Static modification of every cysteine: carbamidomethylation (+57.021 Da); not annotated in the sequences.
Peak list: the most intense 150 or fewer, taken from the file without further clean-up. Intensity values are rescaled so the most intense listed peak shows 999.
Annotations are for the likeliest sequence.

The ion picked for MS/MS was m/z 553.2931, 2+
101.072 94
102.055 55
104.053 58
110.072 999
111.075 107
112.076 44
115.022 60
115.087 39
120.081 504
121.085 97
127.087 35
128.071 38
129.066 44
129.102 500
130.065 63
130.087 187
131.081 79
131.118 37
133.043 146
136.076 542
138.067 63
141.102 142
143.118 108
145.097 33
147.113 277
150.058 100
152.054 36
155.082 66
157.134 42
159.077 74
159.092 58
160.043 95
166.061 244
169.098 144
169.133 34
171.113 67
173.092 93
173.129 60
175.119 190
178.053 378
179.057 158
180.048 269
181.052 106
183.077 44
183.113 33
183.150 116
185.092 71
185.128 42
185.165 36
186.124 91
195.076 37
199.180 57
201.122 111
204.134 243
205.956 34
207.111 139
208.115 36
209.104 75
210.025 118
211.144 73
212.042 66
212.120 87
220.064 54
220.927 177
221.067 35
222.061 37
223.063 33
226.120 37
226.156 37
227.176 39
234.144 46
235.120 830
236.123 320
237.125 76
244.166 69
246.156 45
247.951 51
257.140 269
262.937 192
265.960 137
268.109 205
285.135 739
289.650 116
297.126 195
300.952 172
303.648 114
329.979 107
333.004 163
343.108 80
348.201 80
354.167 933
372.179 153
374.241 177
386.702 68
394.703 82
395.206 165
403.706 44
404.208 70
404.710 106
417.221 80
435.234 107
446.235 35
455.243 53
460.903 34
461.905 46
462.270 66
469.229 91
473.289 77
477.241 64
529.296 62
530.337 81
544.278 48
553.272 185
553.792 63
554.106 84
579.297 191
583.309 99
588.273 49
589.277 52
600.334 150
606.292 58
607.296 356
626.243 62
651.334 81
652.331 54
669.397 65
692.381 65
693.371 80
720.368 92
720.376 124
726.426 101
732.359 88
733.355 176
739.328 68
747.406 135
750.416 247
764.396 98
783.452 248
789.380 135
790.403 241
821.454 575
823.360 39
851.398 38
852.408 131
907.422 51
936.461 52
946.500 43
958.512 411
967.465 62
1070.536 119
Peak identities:
| m/z | ion |
|---|---|
| 110.072 | imm H |
| 285.135 | b2 |
| 821.454 | y9 |
| 136.076 | imm Y |
| 120.081 | imm F |
| 129.102 | y1-18 |
| 958.512 | y10 |
| 147.113 | y1 |
| 257.140 | a2 |
| 750.416 | y8 |
| 204.134 | y2 |
| 130.087 | y1-17 |
| 374.241 | y4 |
| 789.380 | b8 |
| 111.075 | imm H M+1 |
| 121.085 | imm F M+1 |
| 186.124 | y2-18 |
| 530.337 | y6 |
Proposed peptide: FHAGYGVGLGK
Posterior probability: 99%
Calculated monoisotopic mass: 1104.5716 Da; Error: +0.0 ppm; Order not shown by the fragments: G4-Y5, G6-V7

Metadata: The proteins were cleaved with trypsin. Charge deconvolution was applied to those fragments whose charge was readable.